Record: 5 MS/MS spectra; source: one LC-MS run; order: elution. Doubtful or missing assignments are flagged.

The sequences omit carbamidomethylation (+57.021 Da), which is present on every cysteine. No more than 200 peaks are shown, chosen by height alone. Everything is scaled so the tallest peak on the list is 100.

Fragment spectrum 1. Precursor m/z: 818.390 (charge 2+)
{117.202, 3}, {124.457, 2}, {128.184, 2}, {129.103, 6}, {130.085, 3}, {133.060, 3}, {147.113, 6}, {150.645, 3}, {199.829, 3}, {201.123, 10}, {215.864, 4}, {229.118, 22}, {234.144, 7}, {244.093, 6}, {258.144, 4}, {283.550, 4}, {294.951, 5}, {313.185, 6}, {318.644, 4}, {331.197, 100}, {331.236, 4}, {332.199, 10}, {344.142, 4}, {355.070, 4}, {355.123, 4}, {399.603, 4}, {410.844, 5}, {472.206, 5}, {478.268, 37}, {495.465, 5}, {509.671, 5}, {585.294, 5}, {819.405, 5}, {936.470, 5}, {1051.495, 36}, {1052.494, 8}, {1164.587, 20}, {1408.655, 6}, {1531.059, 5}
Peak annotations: y1 +K at 147.113 | y2 +S at 234.144 | y3 +P at 331.197 | y4 +F at 478.268 | y8 at 936.470 | y9 +D at 1051.495 | y10 +L at 1164.587 | b2 +VQ(deam) at 229.118 | b3 +D at 344.142 | b4 +Q at 472.206 | b5 +L at 585.294 | y1-H2O at 129.103 | y1-NH3 at 130.085 | y3-H2O at 313.185 | a2 at 201.123 | int. DQ at 244.093 | y3 iso1 at 332.199 | y9 iso1 at 1052.494
Likeliest peptide: VQ(deam)DQLDDETLFPSK (99%)
Calculated monoisotopic mass: 1634.7675 Da; Order not fixed by the main ion series: V1-Q2, D7-L10

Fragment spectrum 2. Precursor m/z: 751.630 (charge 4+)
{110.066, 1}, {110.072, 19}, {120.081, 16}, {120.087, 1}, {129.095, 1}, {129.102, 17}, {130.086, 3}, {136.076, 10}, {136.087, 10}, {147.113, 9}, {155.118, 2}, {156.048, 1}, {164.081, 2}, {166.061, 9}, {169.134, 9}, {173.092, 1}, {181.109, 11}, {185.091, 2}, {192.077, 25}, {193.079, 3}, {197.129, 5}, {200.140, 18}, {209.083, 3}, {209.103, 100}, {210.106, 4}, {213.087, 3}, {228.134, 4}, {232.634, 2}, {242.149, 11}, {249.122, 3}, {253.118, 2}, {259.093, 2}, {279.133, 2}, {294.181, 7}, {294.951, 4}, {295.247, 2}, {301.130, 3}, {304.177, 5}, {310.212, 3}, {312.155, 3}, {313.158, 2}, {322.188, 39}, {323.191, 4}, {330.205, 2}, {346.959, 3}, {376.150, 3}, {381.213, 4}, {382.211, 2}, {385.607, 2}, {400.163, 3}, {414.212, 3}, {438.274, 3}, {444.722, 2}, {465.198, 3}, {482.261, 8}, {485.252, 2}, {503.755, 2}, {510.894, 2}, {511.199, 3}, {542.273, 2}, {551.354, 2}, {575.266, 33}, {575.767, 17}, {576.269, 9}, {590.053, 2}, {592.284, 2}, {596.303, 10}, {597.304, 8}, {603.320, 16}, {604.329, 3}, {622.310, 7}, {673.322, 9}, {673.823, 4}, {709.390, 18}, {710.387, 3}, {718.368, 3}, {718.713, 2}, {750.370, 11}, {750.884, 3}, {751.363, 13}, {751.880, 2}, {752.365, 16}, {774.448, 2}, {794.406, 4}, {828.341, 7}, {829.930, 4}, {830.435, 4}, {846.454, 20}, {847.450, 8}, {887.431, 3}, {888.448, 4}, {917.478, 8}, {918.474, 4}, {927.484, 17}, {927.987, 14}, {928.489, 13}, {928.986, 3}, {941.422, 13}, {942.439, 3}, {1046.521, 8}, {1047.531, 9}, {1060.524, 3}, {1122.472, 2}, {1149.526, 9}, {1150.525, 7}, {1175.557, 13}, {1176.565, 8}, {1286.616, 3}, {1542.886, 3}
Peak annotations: y1 +K at 147.113 | y2 +F at 294.181 | y3 +S at 381.213 | y4 +T at 482.261 | y5 +N at 596.303 | y6 +L at 709.390 | y7 +H at 846.454 | y8 +A at 917.478 | y9 +E at 1046.521 | y10 +E at 1175.557 | y16++ at 927.484 | y20+++ at 794.406 | b2 +AH at 209.103 | b3 +I at 322.188 | b4 +Y at 485.252 | b5 +H at 622.310 | b7 +QH at 887.431 | b9 +FD at 1149.526 | b9++ at 575.266 | b11++ +PV at 673.322 | y1-H2O at 129.102 | y1-NH3 at 130.086 | y11-NH3 at 1286.616 | b3-H2O at 304.177 | a2 at 181.109 | int. PV-CO at 169.134 | int. DP-CO at 185.091 | int. PV at 197.129 | int. LN-CO at 200.140 | int. DP at 213.087 | int. LN at 228.134 | int. IQ at 242.149 | int. EE at 259.093 | int. YH at 301.130 | int. PVI at 310.212 | int. DPV at 312.155 | int. HFD at 400.163 | int. HIY at 414.212 | int. PVIQ at 438.274 | int. IYHQ at 542.273 | int. PVIQL at 551.354 | imm. H at 110.072 | imm. F at 120.081 | imm. Y at 136.076 | b2 iso1 at 210.106 | b3 iso1 at 323.191 | b9++ iso1 at 575.767 | b9++ iso2 at 576.269 | y5 iso1 at 597.304 | b11++ iso1 at 673.823 | y6 iso1 at 710.387 | y7 iso1 at 847.450 | y8 iso1 at 918.474 | y16++ iso1 at 927.987 | y16++ iso2 at 928.489 | y16++ iso3 at 928.986 | y9 iso1 at 1047.531 | b9 iso1 at 1150.525 | y10 iso1 at 1176.565
Likeliest peptide: AHIYHQHFDPVIQLQEEAHLNTSFK picked at isotope +1 (90%)
Calculated monoisotopic mass: 3001.4835 Da; Order not fixed by the main ion series: A1-H2, Q6-H7, F8-D9, P10-V11, I12-Q15

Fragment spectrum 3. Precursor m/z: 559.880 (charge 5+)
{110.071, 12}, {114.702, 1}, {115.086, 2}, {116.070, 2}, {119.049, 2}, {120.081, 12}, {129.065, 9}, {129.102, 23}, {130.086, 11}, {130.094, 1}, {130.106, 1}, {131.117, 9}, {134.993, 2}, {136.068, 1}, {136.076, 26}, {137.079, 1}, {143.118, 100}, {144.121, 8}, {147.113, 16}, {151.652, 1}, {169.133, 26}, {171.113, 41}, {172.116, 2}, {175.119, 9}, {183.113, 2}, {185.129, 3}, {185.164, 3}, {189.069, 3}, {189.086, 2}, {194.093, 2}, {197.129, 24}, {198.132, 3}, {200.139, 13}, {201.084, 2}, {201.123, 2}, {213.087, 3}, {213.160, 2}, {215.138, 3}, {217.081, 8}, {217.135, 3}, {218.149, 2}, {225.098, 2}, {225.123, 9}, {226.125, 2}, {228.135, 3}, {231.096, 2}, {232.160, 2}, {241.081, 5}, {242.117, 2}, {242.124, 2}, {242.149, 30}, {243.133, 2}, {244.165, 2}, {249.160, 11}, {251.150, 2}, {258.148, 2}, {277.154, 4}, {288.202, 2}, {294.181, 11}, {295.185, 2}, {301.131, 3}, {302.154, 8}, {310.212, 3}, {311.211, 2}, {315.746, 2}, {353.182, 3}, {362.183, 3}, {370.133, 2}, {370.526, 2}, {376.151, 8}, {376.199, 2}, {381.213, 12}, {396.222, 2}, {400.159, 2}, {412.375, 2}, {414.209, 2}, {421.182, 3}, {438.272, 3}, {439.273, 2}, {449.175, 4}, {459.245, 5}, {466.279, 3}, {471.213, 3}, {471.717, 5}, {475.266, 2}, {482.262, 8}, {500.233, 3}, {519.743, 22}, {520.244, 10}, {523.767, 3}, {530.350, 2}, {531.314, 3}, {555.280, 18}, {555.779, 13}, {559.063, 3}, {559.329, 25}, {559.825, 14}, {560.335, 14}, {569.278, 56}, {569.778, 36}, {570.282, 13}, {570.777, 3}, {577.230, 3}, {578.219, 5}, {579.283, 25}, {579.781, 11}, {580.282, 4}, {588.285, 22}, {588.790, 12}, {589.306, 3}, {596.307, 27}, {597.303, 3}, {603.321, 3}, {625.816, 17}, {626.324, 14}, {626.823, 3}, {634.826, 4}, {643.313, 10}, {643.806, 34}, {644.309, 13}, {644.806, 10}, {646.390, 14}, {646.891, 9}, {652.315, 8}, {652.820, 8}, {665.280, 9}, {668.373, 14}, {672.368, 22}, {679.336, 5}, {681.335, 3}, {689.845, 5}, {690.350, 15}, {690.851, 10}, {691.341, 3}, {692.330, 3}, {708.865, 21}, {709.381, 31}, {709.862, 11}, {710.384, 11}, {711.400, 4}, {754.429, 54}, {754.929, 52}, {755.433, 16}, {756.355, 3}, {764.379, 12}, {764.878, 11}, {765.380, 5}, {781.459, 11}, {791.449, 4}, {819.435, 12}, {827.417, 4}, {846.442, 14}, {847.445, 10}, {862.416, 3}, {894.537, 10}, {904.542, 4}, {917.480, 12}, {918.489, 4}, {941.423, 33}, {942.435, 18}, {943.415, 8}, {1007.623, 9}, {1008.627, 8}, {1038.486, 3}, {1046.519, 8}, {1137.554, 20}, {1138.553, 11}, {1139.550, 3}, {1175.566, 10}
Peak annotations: y1 +K at 147.113 | y2 +F at 294.181 | y3 +S at 381.213 | y4 +T at 482.262 | y5 +N at 596.307 | y6 +L at 709.381 | y7 +H at 846.442 | y8 +A at 917.480 | y8++ at 459.245 | y9 +E at 1046.519 | y9++ at 523.767 | y10 +E at 1175.566 | y10++ at 588.285 | y11++ +Q at 652.315 | y12++ +L at 708.865 | b2 +IY at 277.154 | b3 +H at 414.209 | b5 +QH at 679.336 | b7 +FD at 941.423 | b7++ at 471.213 | b8 +P at 1038.486 | b8++ at 519.743 | b9 +V at 1137.554 | b9++ at 569.278 | b10++ +I at 625.816 | b11++ +Q(deam) at 690.350 | y1-H2O at 129.102 | y1-NH3 at 130.086 | y5-NH3 at 579.283 | y11-H2O++ at 643.313 | y11-NH3++ at 643.806 | y13-H2O++ at 764.379 | b11-H2O++ at 681.335 | a2 at 249.160 | int. PV-CO at 169.133 | int. VI-CO at 185.164 | int. TS at 189.086 | int. PV at 197.129 | int. LN-CO at 200.139 | int. DP at 213.087 | int. VI at 213.160 | int. IQ(deam)-CO at 215.138 | int. LN at 228.135 | int. LQ at 242.149 | int. IQ(deam) at 243.133 | int. HL at 251.150 | int. YH at 301.131 | int. PVI at 310.212 | int. HFD at 400.159 | int. Q(deam)LQE at 500.233 | imm. H at 110.071 | imm. F at 120.081 | imm. Y at 136.076 | y1-H2O iso1 at 130.106 | imm. Y iso1 at 137.079 | int. PV iso1 at 198.132 | y2 iso1 at 295.185 | b8++ iso1 at 520.244 | b9++ iso1 at 569.778 | b9++ iso2 at 570.282 | y5-NH3 iso1 at 580.282 | y10++ iso1 at 588.790 | b10++ iso1 at 626.324 | b10++ iso2 at 626.823 | y11-NH3++ iso1 at 644.309 | y11-NH3++ iso2 at 644.806 | y11++ iso1 at 652.820 | b11++ iso1 at 690.851 | y6 iso1 at 710.384 | y13-H2O++ iso1 at 764.878 | y13-H2O++ iso2 at 765.380 | y7 iso1 at 847.445 | y8 iso1 at 918.489 | b9 iso1 at 1138.553 | b9 iso2 at 1139.550
Likeliest peptide: IYHQHFDPVIQ(deam)LQEEAHLNTSFK (70%); else IYHQHFDPVIQLQEEAHLNTSFK picked at isotope +1 (25%); else IYHQHFDPVIQLQ(deam)EEAHLNTSFK (5%)

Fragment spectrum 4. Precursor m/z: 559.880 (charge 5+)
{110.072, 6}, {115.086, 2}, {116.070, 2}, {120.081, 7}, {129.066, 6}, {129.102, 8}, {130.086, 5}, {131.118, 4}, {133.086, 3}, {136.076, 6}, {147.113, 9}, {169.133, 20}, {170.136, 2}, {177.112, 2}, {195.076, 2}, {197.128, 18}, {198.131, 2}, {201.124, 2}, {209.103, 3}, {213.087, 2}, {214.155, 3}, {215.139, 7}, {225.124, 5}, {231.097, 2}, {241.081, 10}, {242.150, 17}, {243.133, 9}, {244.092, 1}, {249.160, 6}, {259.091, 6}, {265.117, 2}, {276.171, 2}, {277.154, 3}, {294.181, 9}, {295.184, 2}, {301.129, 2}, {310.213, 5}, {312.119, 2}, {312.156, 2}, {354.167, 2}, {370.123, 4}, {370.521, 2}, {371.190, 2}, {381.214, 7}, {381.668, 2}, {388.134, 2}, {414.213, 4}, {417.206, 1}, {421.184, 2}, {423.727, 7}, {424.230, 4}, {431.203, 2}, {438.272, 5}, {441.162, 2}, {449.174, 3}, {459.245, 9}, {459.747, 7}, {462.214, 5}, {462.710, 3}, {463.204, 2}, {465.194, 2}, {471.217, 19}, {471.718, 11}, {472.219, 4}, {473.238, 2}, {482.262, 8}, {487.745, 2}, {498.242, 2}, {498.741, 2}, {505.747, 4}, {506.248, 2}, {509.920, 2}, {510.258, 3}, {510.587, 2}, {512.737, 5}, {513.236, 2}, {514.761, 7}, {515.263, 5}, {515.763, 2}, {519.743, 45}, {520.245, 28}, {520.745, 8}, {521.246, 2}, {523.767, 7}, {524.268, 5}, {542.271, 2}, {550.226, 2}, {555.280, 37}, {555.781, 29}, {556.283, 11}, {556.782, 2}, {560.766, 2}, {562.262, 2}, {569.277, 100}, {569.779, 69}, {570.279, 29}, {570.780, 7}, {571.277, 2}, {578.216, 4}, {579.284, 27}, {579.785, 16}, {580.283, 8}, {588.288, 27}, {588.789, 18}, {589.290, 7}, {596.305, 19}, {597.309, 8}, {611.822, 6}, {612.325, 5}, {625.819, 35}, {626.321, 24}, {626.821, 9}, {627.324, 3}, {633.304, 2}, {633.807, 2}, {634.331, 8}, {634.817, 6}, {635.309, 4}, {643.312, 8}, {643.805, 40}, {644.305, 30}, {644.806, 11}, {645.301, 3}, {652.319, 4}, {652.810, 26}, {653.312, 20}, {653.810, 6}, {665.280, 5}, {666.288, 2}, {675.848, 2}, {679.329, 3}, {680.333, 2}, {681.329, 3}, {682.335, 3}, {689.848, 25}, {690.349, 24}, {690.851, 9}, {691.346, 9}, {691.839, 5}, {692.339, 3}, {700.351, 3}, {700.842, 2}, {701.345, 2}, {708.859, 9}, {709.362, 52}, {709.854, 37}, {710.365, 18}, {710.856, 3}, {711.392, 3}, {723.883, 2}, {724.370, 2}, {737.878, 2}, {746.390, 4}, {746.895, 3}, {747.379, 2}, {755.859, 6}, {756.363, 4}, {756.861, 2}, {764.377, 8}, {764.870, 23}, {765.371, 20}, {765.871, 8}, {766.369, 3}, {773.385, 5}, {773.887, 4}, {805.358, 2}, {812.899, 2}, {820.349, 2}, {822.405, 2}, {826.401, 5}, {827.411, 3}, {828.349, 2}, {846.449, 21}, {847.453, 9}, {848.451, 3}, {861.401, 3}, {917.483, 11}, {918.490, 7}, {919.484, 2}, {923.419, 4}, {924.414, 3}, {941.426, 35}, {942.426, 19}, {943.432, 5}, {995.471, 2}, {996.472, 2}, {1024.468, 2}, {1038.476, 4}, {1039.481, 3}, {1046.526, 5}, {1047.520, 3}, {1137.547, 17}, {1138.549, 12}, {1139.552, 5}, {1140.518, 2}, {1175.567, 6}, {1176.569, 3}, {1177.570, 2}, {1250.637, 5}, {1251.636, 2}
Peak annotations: y1 +K at 147.113 | y2 +F at 294.181 | y3 +S at 381.214 | y4 +T at 482.262 | y5 +N at 596.305 | y7 +HL at 846.449 | y7++ at 423.727 | y8 +A at 917.483 | y8++ at 459.245 | y9 +E at 1046.526 | y9++ at 523.767 | y10 +E at 1175.567 | y10++ at 588.288 | y11++ +Q(deam) at 652.810 | y12+++ +L at 473.238 | y13++ +Q at 773.385 | b2 +IY at 277.154 | b3 +H at 414.213 | b4 +Q at 542.271 | b5 +H at 679.329 | b6 +F at 826.401 | b7 +D at 941.426 | b7++ at 471.217 | b8 +P at 1038.476 | b8++ at 519.743 | b9 +V at 1137.547 | b9++ at 569.277 | b10 +I at 1250.637 | b10++ at 625.819 | b11++ +Q at 689.848 | b12++ +L at 746.390 | y1-H2O at 129.102 | y1-NH3 at 130.086 | y2-H2O at 276.171 | y9-H2O++ at 514.761 | y11-H2O++ at 643.805 | y12-H2O++ at 700.351 | y12-NH3++ at 700.842 | y13-H2O++ at 764.377 | y13-NH3++ at 764.870 | b7-H2O at 923.419 | b7-H2O++ at 462.214 | b11-NH3++ at 681.329 | b12-NH3++ at 737.878 | a2 at 249.160 | int. PV-CO at 169.133 | int. PV at 197.128 | int. AH at 209.103 | int. DP at 213.087 | int. IQ-CO at 214.155 | int. LQ(deam)-CO at 215.139 | int. Q(deam)E-CO at 231.097 | int. Q(deam)E-H2O at 241.081 | int. IQ at 242.150 | int. LQ(deam) at 243.133 | int. Q(deam)E at 259.091 | int. YH at 301.129 | int. PVI at 310.213 | int. DPV at 312.156 | int. Q(deam)EE-H2O at 370.123 | int. QLQ(deam) at 371.190 | int. Q(deam)EE at 388.134 | int. PVIQ at 438.272 | imm. H at 110.072 | imm. F at 120.081 | imm. Y at 136.076 | int. PV-CO iso1 at 170.136 | int. PV iso1 at 198.131 | y2 iso1 at 295.184 | y7++ iso1 at 424.230 | y8++ iso1 at 459.747 | b7++ iso1 at 471.718 | b7++ iso2 at 472.219 | y9-H2O++ iso1 at 515.263 | y9-H2O++ iso2 at 515.763 | b8++ iso1 at 520.245 | b8++ iso2 at 520.745 | b8++ iso3 at 521.246 | y9++ iso1 at 524.268 | b9++ iso1 at 569.779 | b9++ iso2 at 570.279 | b9++ iso3 at 570.780 | y10++ iso1 at 588.789 | y10++ iso2 at 589.290 | y5 iso1 at 597.309 | b10++ iso1 at 626.321 | b10++ iso2 at 626.821 | b10++ iso3 at 627.324 | y11-H2O++ iso1 at 644.305 | y11-H2O++ iso2 at 644.806 | y11++ iso1 at 653.312 | y11++ iso2 at 653.810 | b5 iso1 at 680.333 | b11++ iso1 at 690.349 | b11++ iso2 at 690.851 | b11++ iso3 at 691.346 | y12-NH3++ iso1 at 701.345 | b12++ iso1 at 746.895 | y13-NH3++ iso1 at 765.371 | y13-NH3++ iso2 at 765.871 | y13-NH3++ iso3 at 766.369 | y13++ iso1 at 773.887 | b6 iso1 at 827.411 | y7 iso1 at 847.453 | y7 iso2 at 848.451 | y8 iso1 at 918.490 | b7 iso1 at 942.426 | b7 iso2 at 943.432 | b8 iso1 at 1039.481 | b9 iso1 at 1138.549 | b9 iso2 at 1139.552 | y10 iso1 at 1176.569 | y10 iso2 at 1177.570 | b10 iso1 at 1251.636
Likeliest peptide: IYHQHFDPVIQLQ(deam)EEAHLNTSFK (95%)
Calculated monoisotopic mass: 2794.3715 Da; Order not fixed by the main ion series: I1-Y2, H17-L18

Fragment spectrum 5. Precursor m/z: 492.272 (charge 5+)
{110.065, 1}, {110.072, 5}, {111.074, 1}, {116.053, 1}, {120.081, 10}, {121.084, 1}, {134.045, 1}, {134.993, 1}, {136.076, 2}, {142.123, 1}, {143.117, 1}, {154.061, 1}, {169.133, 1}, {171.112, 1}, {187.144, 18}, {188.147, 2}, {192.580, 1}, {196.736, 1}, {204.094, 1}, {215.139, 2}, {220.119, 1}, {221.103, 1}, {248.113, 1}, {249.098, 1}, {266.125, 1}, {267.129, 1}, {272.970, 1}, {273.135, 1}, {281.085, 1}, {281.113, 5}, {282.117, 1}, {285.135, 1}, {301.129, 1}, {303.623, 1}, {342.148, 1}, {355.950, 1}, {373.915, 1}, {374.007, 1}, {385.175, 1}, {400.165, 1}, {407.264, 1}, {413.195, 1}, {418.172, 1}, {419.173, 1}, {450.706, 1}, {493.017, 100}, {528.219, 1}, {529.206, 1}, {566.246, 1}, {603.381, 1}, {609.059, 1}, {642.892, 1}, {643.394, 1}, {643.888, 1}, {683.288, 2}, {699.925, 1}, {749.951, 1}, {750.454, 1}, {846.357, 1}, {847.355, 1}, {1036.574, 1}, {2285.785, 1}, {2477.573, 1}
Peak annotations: y1 +D at 134.045 | y2 +F at 281.113 | y3 +H at 418.172 | y5 +HQ at 683.288 | y5++ at 342.148 | y6 +Y at 846.357 | b2 +TI at 215.139 | b12++ at 749.951 | y3-H2O at 400.165 | y4-H2O at 528.219 | y4-NH3 at 529.206 | a2 at 187.144 | int. HQ at 266.125 | int. YH-CO at 273.135 | int. HF at 285.135 | int. YH at 301.129 | int. QHF at 413.195 | int. YHQH at 566.246 | imm. H at 110.072 | imm. F at 120.081 | imm. Y at 136.076 | imm. H iso1 at 111.074 | imm. F iso1 at 121.084 | a2 iso1 at 188.147 | int. HQ iso1 at 267.129 | y2 iso1 at 282.117 | y3 iso1 at 419.173 | b12++ iso1 at 750.454 | y6 iso1 at 847.355
Likeliest peptide: TILKRLFRVYAHIYHQHFD (90%)
Calculated monoisotopic mass: 2456.3230 Da; Order not fixed by the main ion series: T1-I2, L3-H12, H15-Q16

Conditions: The specimen is from Homo sapiens. MS/MS fragmentation: HCD.